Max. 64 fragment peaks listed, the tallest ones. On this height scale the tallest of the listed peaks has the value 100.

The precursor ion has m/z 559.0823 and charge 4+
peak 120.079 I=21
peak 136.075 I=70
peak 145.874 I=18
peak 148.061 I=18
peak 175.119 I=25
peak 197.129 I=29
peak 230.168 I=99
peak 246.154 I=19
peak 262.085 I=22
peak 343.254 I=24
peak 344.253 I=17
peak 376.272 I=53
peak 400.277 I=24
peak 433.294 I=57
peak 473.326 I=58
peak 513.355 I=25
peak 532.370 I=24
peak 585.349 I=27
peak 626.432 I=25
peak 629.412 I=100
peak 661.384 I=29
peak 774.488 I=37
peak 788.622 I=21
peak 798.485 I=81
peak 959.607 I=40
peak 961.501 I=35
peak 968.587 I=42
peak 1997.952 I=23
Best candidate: (+229.16)-ILGLGDLGVYGM(+15.99)GIPVGK(+229.16) - confident
Molecular formula: C97[13C]8H175N21[15N]2O27S
Monoisotopic mass: 2232.2958 Da
Precursor error: +1.9 ppm
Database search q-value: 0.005
Protein match: Malic enzyme (LOC121108229, A0A8V0YCT5)
Residues: 160-177
Organism: Gallus gallus
Assigned peaks:
136.075,immonium Y
230.168,tag ion
262.085,internal GM(+15.99)G
343.254,b1
376.272,y1
433.294,y2
513.355,b3
626.432,b4
629.412,y4
798.485,b6
968.587,b8

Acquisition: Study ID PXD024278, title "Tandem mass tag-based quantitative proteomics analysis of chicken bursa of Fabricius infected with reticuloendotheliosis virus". The analysed material came from Gallus gallus. Experimental condition: strain: specific-pathogen-free chicken; material: bursa of Fabricius; fraction: 5. Protein digestion was performed with trypsin. For these measurements the instrument was Q Exactive Plus and fragmentation was done by HCD.